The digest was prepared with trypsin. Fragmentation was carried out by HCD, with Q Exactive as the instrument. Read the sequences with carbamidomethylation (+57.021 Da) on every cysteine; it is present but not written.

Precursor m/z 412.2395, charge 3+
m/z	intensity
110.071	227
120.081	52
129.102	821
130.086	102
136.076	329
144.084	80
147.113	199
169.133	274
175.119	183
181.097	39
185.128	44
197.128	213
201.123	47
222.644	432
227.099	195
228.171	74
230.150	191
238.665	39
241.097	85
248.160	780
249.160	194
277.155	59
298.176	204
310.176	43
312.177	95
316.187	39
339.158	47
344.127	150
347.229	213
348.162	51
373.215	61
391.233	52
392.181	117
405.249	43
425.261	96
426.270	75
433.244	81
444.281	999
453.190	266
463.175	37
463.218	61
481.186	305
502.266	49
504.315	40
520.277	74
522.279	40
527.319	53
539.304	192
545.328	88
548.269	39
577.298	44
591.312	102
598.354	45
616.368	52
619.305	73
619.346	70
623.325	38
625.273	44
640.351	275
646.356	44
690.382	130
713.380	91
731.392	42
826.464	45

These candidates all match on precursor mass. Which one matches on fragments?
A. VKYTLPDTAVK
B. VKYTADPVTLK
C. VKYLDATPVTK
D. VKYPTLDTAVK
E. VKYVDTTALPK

C (VKYLDATPVTK).

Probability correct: 0.99
Fragment ions: y1-H2O = 129.102 | y1-NH3 = 130.086 | immonium Y = 136.076 | y1 = 147.113 | PV-CO internal = 169.133 | PV internal = 197.128 | VT internal = 201.123 | y4++ = 222.644 | b2 = 228.171 | y2-H2O = 230.150 | y2 = 248.160 | YL-CO internal = 249.160 | YL internal = 277.155 | TPV internal = 298.176 | b5++ = 310.176 | y3 = 347.229 | b3 = 391.233 | YLD internal = 392.181 | KYL internal = 405.249 | y4-H2O = 426.270 | y4 = 444.281 | YLDA internal = 463.218 | b4 = 504.315 | KYLD internal = 520.277 | y5-H2O = 527.319 | y5 = 545.328 | y6-H2O = 598.354 | y6 = 616.368 | b5 = 619.346 | b6 = 690.382 | y7-H2O = 713.380 | y7 = 731.392 | y8-H2O = 826.464